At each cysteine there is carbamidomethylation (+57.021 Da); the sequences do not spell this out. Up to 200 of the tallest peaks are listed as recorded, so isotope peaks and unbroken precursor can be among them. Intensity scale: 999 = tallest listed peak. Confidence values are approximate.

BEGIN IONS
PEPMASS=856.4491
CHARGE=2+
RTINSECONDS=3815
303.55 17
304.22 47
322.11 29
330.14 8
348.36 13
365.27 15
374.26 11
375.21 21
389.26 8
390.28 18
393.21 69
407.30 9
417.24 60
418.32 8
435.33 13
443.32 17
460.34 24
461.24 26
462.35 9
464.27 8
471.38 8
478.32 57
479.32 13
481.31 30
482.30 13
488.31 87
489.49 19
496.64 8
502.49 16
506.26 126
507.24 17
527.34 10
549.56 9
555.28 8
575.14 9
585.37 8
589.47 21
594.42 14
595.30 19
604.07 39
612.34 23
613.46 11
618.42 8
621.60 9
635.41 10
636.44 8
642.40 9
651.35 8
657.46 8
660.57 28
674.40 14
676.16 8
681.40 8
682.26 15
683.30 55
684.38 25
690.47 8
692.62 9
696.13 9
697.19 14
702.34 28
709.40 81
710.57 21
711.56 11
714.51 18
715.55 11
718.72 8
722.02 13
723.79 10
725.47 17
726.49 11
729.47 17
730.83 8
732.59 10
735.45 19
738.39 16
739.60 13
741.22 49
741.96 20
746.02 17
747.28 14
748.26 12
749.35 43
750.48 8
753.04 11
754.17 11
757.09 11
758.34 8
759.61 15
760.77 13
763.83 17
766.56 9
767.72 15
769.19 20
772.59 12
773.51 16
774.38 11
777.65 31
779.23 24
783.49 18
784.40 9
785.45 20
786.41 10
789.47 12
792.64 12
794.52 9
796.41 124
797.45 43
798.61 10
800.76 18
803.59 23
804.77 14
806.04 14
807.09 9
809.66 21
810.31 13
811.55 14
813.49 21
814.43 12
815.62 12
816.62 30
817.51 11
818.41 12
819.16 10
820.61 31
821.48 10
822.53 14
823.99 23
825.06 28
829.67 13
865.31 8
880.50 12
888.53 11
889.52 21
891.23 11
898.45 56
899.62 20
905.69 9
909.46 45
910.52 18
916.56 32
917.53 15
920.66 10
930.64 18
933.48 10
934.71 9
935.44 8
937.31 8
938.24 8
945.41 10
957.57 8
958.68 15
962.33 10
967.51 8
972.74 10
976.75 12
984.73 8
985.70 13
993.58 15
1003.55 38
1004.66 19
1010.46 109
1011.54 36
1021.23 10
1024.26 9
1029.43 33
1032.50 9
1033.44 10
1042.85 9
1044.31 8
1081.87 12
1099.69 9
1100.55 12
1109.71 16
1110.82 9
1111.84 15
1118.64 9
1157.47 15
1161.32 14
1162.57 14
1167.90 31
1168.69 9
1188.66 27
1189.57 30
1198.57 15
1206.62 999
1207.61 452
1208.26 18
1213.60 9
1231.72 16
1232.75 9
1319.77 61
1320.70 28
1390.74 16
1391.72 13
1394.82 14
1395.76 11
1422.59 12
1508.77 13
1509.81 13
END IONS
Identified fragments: y(4) at 481.31, y(6) +DL at 709.40, y(7) +S at 796.41, y(8) +L at 909.46, y(9) +T at 1010.46, y(11) +PV at 1206.62, y(12) +L at 1319.77, y(12)++ at 660.57, b(3) +ASY at 322.11, b(4) +A at 393.21, b(5) +L at 506.26, b(7) +PV at 702.34, b(8) +T at 803.59, b(9) +L at 916.56, b(10) +S at 1003.55, y(11)-H2O at 1188.66, y(11)-NH3 at 1189.57, b(3)-H2O at 304.22, b(4)-H2O at 375.21, b(5)-H2O at 488.31, b(8)-H2O at 785.45, b(9)-H2O at 898.45, a(5) at 478.32, y(4) isotope at 482.30, b(5)-H2O isotope at 489.49, b(5) isotope at 507.24, y(6) isotope at 710.57, b(8)-H2O isotope at 786.41, y(7) isotope at 797.45, b(8) isotope at 804.77, b(9)-H2O isotope at 899.62, y(8) isotope at 910.52, b(9) isotope at 917.53, b(10) isotope at 1004.66, y(9) isotope at 1011.54, y(11) isotope at 1207.61, y(12) isotope at 1320.70
Putative IDs:
#1 ASYALPVTLSDLYNGK (almost certain, 99%)
Chemical formula: C78H122N18O25; Precursor error: +0.5 ppm; Explained intensity: 55%; Backbone bonds with an ion: 8 of 15; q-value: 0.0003

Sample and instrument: Sample origin: Trypanosoma cruzi Dm28c. The sample: strain: Dm28c; treatment: pull-down bait TcSub2. Enzymatic digestion was performed using trypsin. Mass spectrometer: LTQ Orbitrap XL ETD. Fragment m/z values are accurate only to about 0.5.